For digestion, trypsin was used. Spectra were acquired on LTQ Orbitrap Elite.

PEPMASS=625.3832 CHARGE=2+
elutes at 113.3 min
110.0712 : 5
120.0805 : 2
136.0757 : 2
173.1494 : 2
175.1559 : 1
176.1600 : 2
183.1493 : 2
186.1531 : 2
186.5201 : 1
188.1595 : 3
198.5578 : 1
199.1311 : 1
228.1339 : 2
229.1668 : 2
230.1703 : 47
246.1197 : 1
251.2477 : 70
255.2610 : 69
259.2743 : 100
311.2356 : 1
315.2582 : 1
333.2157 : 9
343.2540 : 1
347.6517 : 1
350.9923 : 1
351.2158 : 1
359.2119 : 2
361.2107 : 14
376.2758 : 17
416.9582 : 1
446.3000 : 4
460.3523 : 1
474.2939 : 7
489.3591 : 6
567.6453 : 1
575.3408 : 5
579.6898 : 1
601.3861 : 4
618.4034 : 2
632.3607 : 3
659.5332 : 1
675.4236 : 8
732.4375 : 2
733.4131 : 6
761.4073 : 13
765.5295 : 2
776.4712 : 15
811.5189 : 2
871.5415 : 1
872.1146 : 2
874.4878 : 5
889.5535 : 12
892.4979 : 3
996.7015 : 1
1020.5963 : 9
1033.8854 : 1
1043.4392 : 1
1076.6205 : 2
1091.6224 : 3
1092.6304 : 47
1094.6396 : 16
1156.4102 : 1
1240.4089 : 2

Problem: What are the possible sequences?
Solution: {"(tmt)-MLTGELK(tmt)": "99%"}

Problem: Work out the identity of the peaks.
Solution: cleaved tag (230.1703), a1 (333.2157), b1 (361.2107), y1 (376.2758), a2 (446.3000), b2 (474.2939), y2 (489.3591), b3 (575.3408), y3 (618.4034), b4 (632.3607), y4 (675.4236), a5 (733.4131), b5 (761.4073), y5 (776.4712), y6-H2O (871.5415), b6 (874.4878), y6 (889.5535)

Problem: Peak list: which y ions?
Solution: y1, y2, y3, y4, y5 and y6.

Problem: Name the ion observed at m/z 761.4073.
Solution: It is b5 at m/z 761.4073: the first 5 residues (MLTGE), charge 1+.

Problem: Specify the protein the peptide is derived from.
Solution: Tryptophan--tRNA ligase, cytoplasmic (MGAL_10B021588, A0A8B6CDT5), residues 366 to 372 (shared; other genes: 1).

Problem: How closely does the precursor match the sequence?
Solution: With a calculated m/z of 625.3831, the error comes to +0.1 ppm.